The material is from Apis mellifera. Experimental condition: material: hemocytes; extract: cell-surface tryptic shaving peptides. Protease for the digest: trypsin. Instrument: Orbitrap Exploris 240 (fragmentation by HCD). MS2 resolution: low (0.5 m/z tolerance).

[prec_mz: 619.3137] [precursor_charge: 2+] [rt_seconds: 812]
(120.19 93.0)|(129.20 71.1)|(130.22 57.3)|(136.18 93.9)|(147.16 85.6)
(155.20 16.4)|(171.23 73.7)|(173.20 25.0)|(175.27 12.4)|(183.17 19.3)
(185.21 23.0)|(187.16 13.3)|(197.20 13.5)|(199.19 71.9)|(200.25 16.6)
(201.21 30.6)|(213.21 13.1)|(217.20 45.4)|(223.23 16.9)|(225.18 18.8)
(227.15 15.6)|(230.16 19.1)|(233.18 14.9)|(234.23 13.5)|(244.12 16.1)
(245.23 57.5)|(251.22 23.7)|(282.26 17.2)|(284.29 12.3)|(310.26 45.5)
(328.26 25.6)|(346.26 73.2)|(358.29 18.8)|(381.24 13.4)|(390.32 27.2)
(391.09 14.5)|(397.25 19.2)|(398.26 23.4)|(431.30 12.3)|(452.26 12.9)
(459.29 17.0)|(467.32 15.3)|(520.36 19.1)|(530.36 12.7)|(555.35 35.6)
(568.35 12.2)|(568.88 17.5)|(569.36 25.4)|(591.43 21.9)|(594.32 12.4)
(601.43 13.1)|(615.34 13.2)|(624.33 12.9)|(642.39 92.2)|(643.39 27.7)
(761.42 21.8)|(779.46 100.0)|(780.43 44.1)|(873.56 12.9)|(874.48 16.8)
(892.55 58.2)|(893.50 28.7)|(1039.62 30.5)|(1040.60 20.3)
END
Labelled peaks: [(779.46, "y7"), (136.18, "imm Y"), (120.19, "imm F"), (642.39, "y6"), (147.16, "y1"), (171.23, "a2"), (346.26, "b3"), (199.19, "b2"), (129.20, "y1-H2O"), (892.55, "y8"), (310.26, "y2"), (780.43, "y7 iso1"), (555.35, "y5"), (1039.62, "y9"), (893.50, "y8 iso1"), (643.39, "y6 iso1"), (390.32, "y7²⁺"), (328.26, "b3-H2O"), (761.42, "y7-H2O"), (1040.60, "y9 iso1"), (397.25, "y3"), (520.36, "y9²⁺"), (568.88, "y10²⁺"), (459.29, "b4"), (874.48, "y8-H2O"), (624.33, "y6-H2O"), (431.30, "a4")]
Putative IDs:
1. TPFLHSGTSYK, probability 99%
Mods: none
Chemical formula: C57H84N14O17
Calculated monoisotopic mass: 1236.6139 Da
Precursor mass error: -0.8 ppm
Intensity explained: 63%
Residues the ladder does not order: G7-T8